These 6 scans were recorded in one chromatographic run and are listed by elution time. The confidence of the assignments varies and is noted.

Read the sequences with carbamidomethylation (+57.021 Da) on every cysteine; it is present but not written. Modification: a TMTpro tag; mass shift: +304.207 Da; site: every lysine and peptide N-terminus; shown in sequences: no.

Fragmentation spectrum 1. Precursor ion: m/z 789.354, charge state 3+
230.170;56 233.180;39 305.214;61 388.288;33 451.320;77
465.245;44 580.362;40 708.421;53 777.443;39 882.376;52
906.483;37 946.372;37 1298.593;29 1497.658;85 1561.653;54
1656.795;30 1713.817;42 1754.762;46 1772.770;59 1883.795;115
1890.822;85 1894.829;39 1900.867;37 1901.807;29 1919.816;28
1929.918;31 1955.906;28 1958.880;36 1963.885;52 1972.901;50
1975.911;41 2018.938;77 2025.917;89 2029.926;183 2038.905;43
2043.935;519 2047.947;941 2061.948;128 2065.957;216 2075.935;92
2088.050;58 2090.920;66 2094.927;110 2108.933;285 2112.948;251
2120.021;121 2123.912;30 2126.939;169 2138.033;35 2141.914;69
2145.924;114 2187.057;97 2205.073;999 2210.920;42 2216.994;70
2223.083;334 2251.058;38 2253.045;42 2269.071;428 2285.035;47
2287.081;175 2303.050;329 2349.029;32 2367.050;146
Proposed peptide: CM(+15.99)SCSPYRES(+79.97)QEK [80%]; else anything else [20%]
Observed mass: 2365.040 Da
Fragment matches:
230.170;56(?) 233.180;39(?) 305.214;61(whole tag) 388.288;33(?) 451.320;77(y1)
465.245;44(b1) 580.362;40(y2) 708.421;53(y3) 777.443;39(y4-H3PO4) 882.376;52(b5-CH4SO)
906.483;37(y5-H3PO4) 946.372;37(b5) 1298.593;29(b8-CH4SO) 1497.658;85(?) 1561.653;54(?)
1656.795;30(y11-H3PO4) 1713.817;42(?) 1754.762;46(y11) 1772.770;59(?) 1883.795;115(y12-H2O)
1890.822;85(?) 1894.829;39(?) 1900.867;37(?) 1901.807;29(y12) 1919.816;28(?)
1929.918;31(?) 1955.906;28(?) 1958.880;36(?) 1963.885;52(?) 1972.901;50(?)
1975.911;41(?) 2018.938;77(?) 2025.917;89(?) 2029.926;183(?) 2038.905;43(?)
2043.935;519(?) 2047.947;941(?) 2061.948;128(?) 2065.957;216(?) 2075.935;92(?)
2088.050;58(?) 2090.920;66(?) 2094.927;110(?) 2108.933;285(?) 2112.948;251(?)
2120.021;121(?) 2123.912;30(?) 2126.939;169(?) 2138.033;35(?) 2141.914;69(?)
2145.924;114(?) 2187.057;97(?) 2205.073;999(?) 2210.920;42(?) 2216.994;70(?)
2223.083;334(?) 2251.058;38(?) 2253.045;42(?) 2269.071;428(?) 2285.035;47(?)
2287.081;175(?) 2303.050;329(?) 2349.029;32(?) 2367.050;146(?)

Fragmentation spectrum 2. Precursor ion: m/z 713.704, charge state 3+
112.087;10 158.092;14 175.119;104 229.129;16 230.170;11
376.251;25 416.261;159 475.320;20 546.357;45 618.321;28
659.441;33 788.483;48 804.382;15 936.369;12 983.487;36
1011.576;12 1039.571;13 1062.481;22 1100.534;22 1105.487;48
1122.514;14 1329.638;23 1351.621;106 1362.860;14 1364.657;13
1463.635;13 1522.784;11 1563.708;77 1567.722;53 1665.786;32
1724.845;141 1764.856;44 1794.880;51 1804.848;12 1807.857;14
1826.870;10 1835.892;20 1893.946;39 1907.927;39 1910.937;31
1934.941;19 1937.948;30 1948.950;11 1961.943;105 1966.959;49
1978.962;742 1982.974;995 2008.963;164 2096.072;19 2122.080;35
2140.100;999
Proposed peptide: AVAIETQPAQGESDAVAR and a sodium ion in place of a proton (+21.982 Da), position not fixed by the fragments [40%]; else anything else [60%]
Observed mass: 2138.090 Da
Fragment matches:
112.087;10(immonium R-NH3) 158.092;14(y1-NH3) 175.119;104(y1) 229.129;16(y2-NH3) 230.170;11(?)
376.251;25(b1) 416.261;159(y4) 475.320;20(b2) 546.357;45(b3) 618.321;28(y6)
659.441;33(b4) 788.483;48(?) 804.382;15(y8) 936.369;12(?) 983.487;36(?)
1011.576;12(a7) 1039.571;13(b7) 1062.481;22(?) 1100.534;22(y11) 1105.487;48(?)
1122.514;14(?) 1329.638;23(y13) 1351.621;106(?) 1362.860;14(?) 1364.657;13(?)
1463.635;13(y14-NH3) 1522.784;11(?) 1563.708;77(?) 1567.722;53(?) 1665.786;32(?)
1724.845;141(?) 1764.856;44(?) 1794.880;51(b15) 1804.848;12(?) 1807.857;14(?)
1826.870;10(?) 1835.892;20(?) 1893.946;39(b16) 1907.927;39(?) 1910.937;31(?)
1934.941;19(?) 1937.948;30(?) 1948.950;11(?) 1961.943;105(?) 1966.959;49(?)
1978.962;742(?) 1982.974;995(?) 2008.963;164(?) 2096.072;19(?) 2122.080;35(?)
2140.100;999(?)

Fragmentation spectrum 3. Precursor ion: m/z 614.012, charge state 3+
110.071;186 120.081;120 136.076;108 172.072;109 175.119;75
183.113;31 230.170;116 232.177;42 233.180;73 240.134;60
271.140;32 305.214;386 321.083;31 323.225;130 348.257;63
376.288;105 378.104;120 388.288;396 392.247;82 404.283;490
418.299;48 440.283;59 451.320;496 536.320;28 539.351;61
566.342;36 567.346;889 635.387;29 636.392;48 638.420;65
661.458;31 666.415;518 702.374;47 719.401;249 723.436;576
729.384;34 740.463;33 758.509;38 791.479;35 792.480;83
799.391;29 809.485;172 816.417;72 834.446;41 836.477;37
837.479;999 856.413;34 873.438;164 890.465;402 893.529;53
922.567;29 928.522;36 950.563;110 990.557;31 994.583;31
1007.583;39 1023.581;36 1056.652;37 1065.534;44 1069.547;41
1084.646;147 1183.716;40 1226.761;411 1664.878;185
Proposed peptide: VYVGNLGNN(-17.03)GNK [40%]; else VYVGNLGNNGN(-17.03)K [35%]; else anything else [25%]
The peaks do not settle the modification site.
Observed mass: 1839.014 Da
Fragment matches, assuming the first:
110.071;186(?) 120.081;120(?) 136.076;108(immonium Y) 172.072;109(internal GN) 175.119;75(?)
183.113;31(?) 230.170;116(?) 232.177;42(?) 233.180;73(?) 240.134;60(?)
271.140;32(internal VGN) 305.214;386(whole tag) 321.083;31(?) 323.225;130(?) 348.257;63(?)
376.288;105(a1) 378.104;120(?) 388.288;396(?) 392.247;82(?) 404.283;490(b1)
418.299;48(?) 440.283;59(?) 451.320;496(y1) 536.320;28(?) 539.351;61(a2)
566.342;36(?) 567.346;889(b2) 635.387;29(?) 636.392;48(?) 638.420;65(a3)
661.458;31(?) 666.415;518(b3) 702.374;47(y4-NH3) 719.401;249(y4) 723.436;576(b4)
729.384;34(?) 740.463;33(?) 758.509;38(?) 791.479;35(?) 792.480;83(?)
799.391;29(?) 809.485;172(a5) 816.417;72(y5-NH3) 834.446;41(?) 836.477;37(?)
837.479;999(b5) 856.413;34(?) 873.438;164(y6-NH3) 890.465;402(y6) 893.529;53(?)
922.567;29(a6) 928.522;36(?) 950.563;110(b6) 990.557;31(b7-NH3) 994.583;31(?)
1007.583;39(b7) 1023.581;36(?) 1056.652;37(?) 1065.534;44(?) 1069.547;41(?)
1084.646;147(?) 1183.716;40(?) 1226.761;411(?) 1664.878;185(?)

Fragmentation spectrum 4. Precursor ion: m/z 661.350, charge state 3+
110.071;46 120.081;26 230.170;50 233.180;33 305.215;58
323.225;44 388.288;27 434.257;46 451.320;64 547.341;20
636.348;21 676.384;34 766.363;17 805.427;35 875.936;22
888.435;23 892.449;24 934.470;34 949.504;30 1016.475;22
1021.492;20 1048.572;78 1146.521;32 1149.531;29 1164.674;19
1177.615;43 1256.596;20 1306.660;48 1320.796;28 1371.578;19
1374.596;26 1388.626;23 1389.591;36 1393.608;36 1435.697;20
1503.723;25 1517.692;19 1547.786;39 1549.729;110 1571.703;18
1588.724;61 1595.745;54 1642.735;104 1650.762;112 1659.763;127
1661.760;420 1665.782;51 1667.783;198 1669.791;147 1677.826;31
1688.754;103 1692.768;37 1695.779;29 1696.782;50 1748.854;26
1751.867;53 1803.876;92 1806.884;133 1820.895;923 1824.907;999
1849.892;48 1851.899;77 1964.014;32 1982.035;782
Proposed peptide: unknown
Observed mass: 1981.028 Da

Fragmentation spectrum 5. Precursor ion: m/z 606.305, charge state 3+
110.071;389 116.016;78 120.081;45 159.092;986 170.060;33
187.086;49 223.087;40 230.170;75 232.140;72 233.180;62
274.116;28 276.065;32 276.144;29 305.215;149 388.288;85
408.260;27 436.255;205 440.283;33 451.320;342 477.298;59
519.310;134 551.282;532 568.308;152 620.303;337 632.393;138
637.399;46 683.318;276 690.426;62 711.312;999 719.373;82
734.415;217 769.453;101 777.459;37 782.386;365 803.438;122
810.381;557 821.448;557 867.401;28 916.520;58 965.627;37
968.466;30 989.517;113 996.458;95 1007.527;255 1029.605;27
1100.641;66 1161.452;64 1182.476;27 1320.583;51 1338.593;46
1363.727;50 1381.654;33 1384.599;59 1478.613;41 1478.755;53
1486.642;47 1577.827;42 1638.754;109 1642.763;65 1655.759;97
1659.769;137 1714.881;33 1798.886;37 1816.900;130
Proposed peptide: MDCVWSN(-17.03)WK [75%]; else anything else [25%]
Observed mass: 1815.893 Da
Fragment matches:
110.071;389(?) 116.016;78(?) 120.081;45(?) 159.092;986(immonium W) 170.060;33(?)
187.086;49(?) 223.087;40(?) 230.170;75(?) 232.140;72(?) 233.180;62(?)
274.116;28(?) 276.065;32(internal DC) 276.144;29(?) 305.215;149(whole tag) 388.288;85(?)
408.260;27(a1) 436.255;205(b1) 440.283;33(?) 451.320;342(y1) 477.298;59(?)
519.310;134(?) 551.282;532(b2) 568.308;152(?) 620.303;337(?) 632.393;138(?)
637.399;46(y2) 683.318;276(a3) 690.426;62(?) 711.312;999(b3) 719.373;82(?)
734.415;217(y3) 769.453;101(?) 777.459;37(?) 782.386;365(a4) 803.438;122(y4-H2O)
810.381;557(b4) 821.448;557(y4) 867.401;28(?) 916.520;58(?) 965.627;37(?)
968.466;30(a5) 989.517;113(y5-H2O) 996.458;95(b5) 1007.527;255(y5) 1029.605;27(?)
1100.641;66(?) 1161.452;64(?) 1182.476;27(?) 1320.583;51(?) 1338.593;46(?)
1363.727;50(?) 1381.654;33(y8) 1384.599;59(?) 1478.613;41(?) 1478.755;53(?)
1486.642;47(?) 1577.827;42(?) 1638.754;109(?) 1642.763;65(?) 1655.759;97(?)
1659.769;137(?) 1714.881;33(?) 1798.886;37(?) 1816.900;130(precursor)

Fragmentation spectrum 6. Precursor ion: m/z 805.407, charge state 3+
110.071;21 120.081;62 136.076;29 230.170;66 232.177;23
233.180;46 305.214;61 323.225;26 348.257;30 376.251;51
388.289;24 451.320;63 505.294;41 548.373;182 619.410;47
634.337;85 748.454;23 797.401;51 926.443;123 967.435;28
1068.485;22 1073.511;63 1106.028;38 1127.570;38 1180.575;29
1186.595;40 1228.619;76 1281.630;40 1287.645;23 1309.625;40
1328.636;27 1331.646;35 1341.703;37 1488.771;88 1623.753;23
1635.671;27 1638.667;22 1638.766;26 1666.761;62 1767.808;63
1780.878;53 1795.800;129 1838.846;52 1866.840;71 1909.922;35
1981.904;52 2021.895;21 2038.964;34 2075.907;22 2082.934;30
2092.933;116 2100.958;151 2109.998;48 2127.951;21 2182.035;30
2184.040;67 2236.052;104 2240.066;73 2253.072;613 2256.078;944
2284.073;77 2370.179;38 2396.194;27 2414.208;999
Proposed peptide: AEEYEFLTPMEEAPK plus a sodium ion in place of a proton (+21.982 Da), site not determined [90%]
Observed mass: 2413.199 Da
Fragment matches:
110.071;21(?) 120.081;62(immonium F) 136.076;29(immonium Y) 230.170;66(?) 232.177;23(?)
233.180;46(?) 305.214;61(whole tag) 323.225;26(?) 348.257;30(a1) 376.251;51(b1)
388.289;24(?) 451.320;63(y1) 505.294;41(b2) 548.373;182(y2) 619.410;47(y3)
634.337;85(b3) 748.454;23(y4) 797.401;51(b4) 926.443;123(b5) 967.435;28(?)
1068.485;22(?) 1073.511;63(b6) 1106.028;38(?) 1127.570;38(y7) 1180.575;29(?)
1186.595;40(b7) 1228.619;76(y8) 1281.630;40(?) 1287.645;23(b8) 1309.625;40(?)
1328.636;27(?) 1331.646;35(?) 1341.703;37(y9) 1488.771;88(y10) 1623.753;23(?)
1635.671;27(?) 1638.667;22(?) 1638.766;26(a11) 1666.761;62(b11) 1767.808;63(a12)
1780.878;53(y12) 1795.800;129(b12) 1838.846;52(a13) 1866.840;71(b13) 1909.922;35(y13)
1981.904;52(?) 2021.895;21(?) 2038.964;34(y14) 2075.907;22(?) 2082.934;30(?)
2092.933;116(?) 2100.958;151(?) 2109.998;48(?) 2127.951;21(?) 2182.035;30(?)
2184.040;67(?) 2236.052;104(?) 2240.066;73(?) 2253.072;613(?) 2256.078;944(?)
2284.073;77(?) 2370.179;38(?) 2396.194;27(?) 2414.208;999(precursor)

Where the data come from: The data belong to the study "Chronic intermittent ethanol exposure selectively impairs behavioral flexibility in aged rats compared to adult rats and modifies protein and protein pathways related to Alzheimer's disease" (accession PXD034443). Sample: Rattus norvegicus. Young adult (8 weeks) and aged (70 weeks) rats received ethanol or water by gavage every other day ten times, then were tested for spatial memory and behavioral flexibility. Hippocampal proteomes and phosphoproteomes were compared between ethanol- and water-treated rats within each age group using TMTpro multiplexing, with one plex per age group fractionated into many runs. Experimental condition: material: hippocampus; time: aged (70 weeks old at start); tmt mix: ethanol gavage and water gavage rats; fraction: 14. The proteins had been digested by trypsin. Data acquired on Q Exactive HF.